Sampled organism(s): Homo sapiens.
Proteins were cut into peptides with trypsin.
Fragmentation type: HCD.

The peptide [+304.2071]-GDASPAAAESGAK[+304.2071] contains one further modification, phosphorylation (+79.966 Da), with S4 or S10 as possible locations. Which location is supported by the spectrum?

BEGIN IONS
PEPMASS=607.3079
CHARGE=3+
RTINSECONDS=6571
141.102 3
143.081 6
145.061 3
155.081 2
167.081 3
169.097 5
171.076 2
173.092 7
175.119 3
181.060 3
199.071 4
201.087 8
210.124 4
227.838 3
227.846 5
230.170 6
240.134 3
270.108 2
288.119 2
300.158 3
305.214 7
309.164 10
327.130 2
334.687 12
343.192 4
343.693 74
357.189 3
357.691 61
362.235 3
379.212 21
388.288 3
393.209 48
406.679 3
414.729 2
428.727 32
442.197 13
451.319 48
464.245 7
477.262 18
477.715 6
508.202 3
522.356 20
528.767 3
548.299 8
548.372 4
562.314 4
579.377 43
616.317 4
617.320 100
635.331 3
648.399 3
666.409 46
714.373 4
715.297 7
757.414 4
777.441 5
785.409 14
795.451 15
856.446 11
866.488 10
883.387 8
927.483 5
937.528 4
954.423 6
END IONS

It is S4, and not S10, that fits y4 at 666.409, y5 at 795.451 and y6 at 866.488. The modified residue is S4: [+304.2071]-GDAS[+79.9663]PAAAESGAK[+304.2071].

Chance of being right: 99%
Matched peaks: 141.102 PA-CO internal, 143.081 AA internal, 145.061 SG internal, 169.097 PA internal, 173.092 AE-CO internal, 201.087 AE internal, 240.134 PAA internal, 270.108 AES-H2O internal, 288.119 AES internal, 305.214 cleaved tag, 362.235 b1, 451.319 y1, 477.262 b2, 522.356 y2, 548.299 b3, 579.377 y3, 617.320 b4-H3PO4, 648.399 y4-H2O, 666.409 y4, 714.373 b5-H3PO4, 715.297 b4, 777.441 y5-H2O, 785.409 b6-H3PO4, 795.451 y5, 856.446 b7-H3PO4, 866.488 y6, 883.387 b6, 927.483 b8-H3PO4, 937.528 y7, 954.423 b7